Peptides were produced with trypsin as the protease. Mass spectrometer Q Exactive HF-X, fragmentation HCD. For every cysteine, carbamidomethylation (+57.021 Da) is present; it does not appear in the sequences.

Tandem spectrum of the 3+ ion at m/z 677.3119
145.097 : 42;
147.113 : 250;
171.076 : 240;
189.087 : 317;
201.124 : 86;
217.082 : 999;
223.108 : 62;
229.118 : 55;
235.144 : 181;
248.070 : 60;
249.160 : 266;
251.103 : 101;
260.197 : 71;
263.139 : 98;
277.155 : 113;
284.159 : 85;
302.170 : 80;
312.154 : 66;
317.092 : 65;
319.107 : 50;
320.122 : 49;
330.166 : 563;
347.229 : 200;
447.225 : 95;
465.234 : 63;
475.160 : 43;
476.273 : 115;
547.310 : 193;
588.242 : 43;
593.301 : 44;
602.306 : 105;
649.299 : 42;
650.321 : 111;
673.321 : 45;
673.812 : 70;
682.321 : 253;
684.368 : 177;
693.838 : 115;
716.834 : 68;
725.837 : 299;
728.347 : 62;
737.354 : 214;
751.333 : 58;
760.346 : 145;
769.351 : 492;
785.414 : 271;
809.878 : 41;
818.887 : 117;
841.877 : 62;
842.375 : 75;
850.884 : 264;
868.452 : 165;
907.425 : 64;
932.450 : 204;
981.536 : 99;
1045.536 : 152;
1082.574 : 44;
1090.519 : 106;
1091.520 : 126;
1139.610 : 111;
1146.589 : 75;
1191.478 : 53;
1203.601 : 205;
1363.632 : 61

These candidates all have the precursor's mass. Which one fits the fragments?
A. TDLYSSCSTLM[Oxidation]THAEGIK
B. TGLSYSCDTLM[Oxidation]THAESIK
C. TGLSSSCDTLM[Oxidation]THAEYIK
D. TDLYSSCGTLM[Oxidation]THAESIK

Option D.

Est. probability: 0.99
Annotated peaks: {"147.113": "y(1)", "189.087": "a(2)", "201.124": "internal SI", "217.082": "b(2)", "223.108": "internal YS-CO", "229.118": "internal DL", "248.070": "internal SC", "249.160": "internal LY-CO", "251.103": "internal YS", "260.197": "y(2)", "277.155": "internal LY", "302.170": "a(3)", "312.154": "b(3)-H2O", "319.107": "internal CGT", "330.166": "b(3)", "347.229": "y(3)", "476.273": "y(4)", "547.310": "y(5)", "593.301": "y(11)-H2O(2+)", "602.306": "y(11)(2+)", "650.321": "y(12)-CH4SO(2+)", "673.321": "y(12)-H2O(2+)", "673.812": "y(12)-NH3(2+)", "682.321": "y(12)(2+)", "684.368": "y(6)", "693.838": "y(13)-CH4SO(2+)", "716.834": "y(13)-H2O(2+)", "725.837": "y(13)(2+)", "737.354": "y(14)-CH4SO(2+)", "760.346": "y(14)-H2O(2+)", "769.351": "y(14)(2+)", "785.414": "y(7)", "818.887": "y(15)-CH4SO(2+)", "841.877": "y(15)-H2O(2+)", "842.375": "y(15)-NH3(2+)", "850.884": "y(15)(2+)", "868.452": "y(8)-CH4SO", "907.425": "y(16)(2+)", "932.450": "y(8)", "981.536": "y(9)-CH4SO", "1045.536": "y(9)", "1139.610": "y(11)-CH4SO", "1146.589": "y(10)", "1203.601": "y(11)", "1363.632": "y(12)"}